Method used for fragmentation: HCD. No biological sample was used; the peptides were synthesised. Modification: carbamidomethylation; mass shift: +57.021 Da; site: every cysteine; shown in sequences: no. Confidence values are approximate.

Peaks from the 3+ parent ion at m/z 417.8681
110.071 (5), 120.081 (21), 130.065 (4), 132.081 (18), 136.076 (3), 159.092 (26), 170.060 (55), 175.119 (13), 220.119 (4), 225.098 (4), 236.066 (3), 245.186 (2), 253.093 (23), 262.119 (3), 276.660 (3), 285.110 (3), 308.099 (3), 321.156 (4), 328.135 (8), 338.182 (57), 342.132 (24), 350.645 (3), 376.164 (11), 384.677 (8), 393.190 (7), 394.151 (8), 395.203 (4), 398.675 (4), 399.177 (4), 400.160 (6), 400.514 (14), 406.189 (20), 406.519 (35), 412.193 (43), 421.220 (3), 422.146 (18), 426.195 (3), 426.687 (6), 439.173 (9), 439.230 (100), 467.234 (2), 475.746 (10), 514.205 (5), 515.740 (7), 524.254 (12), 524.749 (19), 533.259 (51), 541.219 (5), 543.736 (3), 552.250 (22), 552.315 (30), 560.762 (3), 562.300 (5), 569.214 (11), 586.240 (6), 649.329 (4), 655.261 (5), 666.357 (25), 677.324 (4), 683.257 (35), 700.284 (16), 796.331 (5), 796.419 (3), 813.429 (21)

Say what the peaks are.
y1 (175.119) | y2 (338.182) | y3 (439.230) | y3++ (220.119) | y4 (552.315) | y4++ (276.660) | y5 (666.357) | y6 (813.429) | y7++ (475.746) | y8++ (533.259) | b3 (439.173) | b4 (586.240) | b5 (700.284) | b5++ (350.645) | y2-NH3 (321.156) | y3-H2O (421.220) | y5-NH3 (649.329) | y7-NH3++ (467.234) | y8-H2O++ (524.254) | y8-NH3++ (524.749) | b5-NH3 (683.257) | b5-NH3++ (342.132) | b6-NH3++ (398.675) | prec-NH3+++ (412.193) | internal-DH-CO (225.098) | internal-DH (253.093) | internal-FN (262.119) | internal-HFN (399.177) | internal-DHF (400.160) | internal-DHFN (514.205) | immonium H (110.071) | immonium F (120.081) | immonium Y (136.076) | immonium W (159.092)

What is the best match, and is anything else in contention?
  WDHFNLTYR	99%

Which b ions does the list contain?
b3, b4 and b5.

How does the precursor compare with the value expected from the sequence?
The calculated m/z comes out at 417.8684, for an error of -0.6 ppm.

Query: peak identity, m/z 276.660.
At m/z 276.660 the ion is y4++, which denotes the last 4 residues (LTYR), charge 2+.